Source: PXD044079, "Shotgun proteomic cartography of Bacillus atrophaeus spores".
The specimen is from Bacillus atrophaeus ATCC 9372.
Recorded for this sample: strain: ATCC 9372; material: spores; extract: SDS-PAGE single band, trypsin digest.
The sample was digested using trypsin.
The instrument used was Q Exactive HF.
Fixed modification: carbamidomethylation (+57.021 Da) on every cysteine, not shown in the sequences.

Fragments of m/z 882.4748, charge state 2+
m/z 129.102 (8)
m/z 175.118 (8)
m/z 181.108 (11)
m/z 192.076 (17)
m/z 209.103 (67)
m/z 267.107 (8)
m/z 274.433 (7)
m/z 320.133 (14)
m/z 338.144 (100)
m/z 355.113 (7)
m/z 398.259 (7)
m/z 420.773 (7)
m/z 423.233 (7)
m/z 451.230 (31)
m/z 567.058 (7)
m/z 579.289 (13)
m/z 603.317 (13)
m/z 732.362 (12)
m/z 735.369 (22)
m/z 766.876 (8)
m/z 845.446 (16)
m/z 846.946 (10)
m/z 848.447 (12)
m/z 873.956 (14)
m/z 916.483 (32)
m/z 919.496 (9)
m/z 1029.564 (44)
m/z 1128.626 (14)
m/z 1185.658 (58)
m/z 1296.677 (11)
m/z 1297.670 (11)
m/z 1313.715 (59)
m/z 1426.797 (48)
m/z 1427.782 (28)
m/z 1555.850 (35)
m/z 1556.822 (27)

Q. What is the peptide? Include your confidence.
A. AHEIQGVLALENSLNR, 99%

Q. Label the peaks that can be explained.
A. y1 (175.118), a2 (181.108), b2 (209.103), int HE (267.107), b3-H2O (320.133), b3 (338.144), a4 (423.233), b4 (451.230), b5 (579.289), y5 (603.317), y6 (732.362), b7 (735.369), y7 (845.446), y15^2 (846.946), p-NH3^2 (873.956), y8 (916.483), b9 (919.496), y9 (1029.564), y10 (1128.626), y11 (1185.658), y12-NH3 (1296.677), y12-NH3 M+1 (1297.670), y12 (1313.715), y13 (1426.797), y14 (1555.850)

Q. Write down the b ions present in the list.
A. b2, b3, b4, b5, b7 and b9.

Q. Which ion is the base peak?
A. The ion observed at m/z 338.144 is b3. It represents the first 3 residues (AHE), charge 1+.

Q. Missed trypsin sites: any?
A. None.

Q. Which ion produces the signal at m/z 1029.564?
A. Ion y9 is the peak at m/z 1029.564: the last 9 residues (LALENSLNR), charge 1+.